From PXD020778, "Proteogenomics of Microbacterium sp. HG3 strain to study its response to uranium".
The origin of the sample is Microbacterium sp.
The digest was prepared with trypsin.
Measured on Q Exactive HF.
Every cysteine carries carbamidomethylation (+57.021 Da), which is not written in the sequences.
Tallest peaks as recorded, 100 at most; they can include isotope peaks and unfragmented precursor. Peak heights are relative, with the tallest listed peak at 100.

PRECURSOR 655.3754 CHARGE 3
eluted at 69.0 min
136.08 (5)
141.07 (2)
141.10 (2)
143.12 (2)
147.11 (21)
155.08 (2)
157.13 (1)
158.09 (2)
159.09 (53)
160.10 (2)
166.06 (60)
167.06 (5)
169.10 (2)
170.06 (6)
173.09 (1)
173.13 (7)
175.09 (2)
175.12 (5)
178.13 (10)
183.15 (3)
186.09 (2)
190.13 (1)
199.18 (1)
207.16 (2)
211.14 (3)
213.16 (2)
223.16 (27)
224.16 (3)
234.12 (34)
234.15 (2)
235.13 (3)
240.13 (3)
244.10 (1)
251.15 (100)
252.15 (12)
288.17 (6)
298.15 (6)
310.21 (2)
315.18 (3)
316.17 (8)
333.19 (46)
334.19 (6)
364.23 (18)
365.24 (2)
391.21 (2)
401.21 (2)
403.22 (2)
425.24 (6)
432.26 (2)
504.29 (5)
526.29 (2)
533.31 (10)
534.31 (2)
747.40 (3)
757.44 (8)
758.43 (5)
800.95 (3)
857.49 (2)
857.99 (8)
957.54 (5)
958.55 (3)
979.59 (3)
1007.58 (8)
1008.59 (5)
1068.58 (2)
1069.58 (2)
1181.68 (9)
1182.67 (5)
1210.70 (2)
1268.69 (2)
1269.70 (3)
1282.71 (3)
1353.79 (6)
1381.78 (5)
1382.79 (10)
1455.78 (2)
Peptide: IHLAYRPGVPLVDTVWK (99%)
PTMs: none
Elemental formula: C94H146N24O22
Calculated mass: 1963.1044 Da
Matched intensity: 60%
Bonds covered: 8 of 16
Residues whose order the peaks leave open: I1-H2, A4-V9, P10-L11, V12-D13
Assignments: 136.08 -> Imm-Y; 147.11 -> y1+; 155.08 -> int. PG; 159.09 -> Imm-W; 160.10 -> Imm-W iso1; 183.15 -> int. PL-CO; 211.14 -> int. PL; 213.16 -> int. LV; 223.16 -> a2+; 224.16 -> a2+ iso1; 251.15 -> b2+; 252.15 -> b2+ iso1; 310.21 -> int. VPL; 315.18 -> y2-H2O+; 316.17 -> y2-NH3+; 333.19 -> y2+; 334.19 -> y2+ iso1; 364.23 -> b3+; 365.24 -> b3+ iso1; 391.21 -> int. AYR; 425.24 -> int. PLVD; 432.26 -> y3+; 504.29 -> b9++; 526.29 -> int. PLVDT; 533.31 -> y4+; 534.31 -> y4+ iso1; 747.40 -> y6+; 800.95 -> y14++; 857.49 -> y15++; 957.54 -> y8+; 958.55 -> y8+ iso1; 979.59 -> a9+; 1007.58 -> b9+; 1008.59 -> b9+ iso1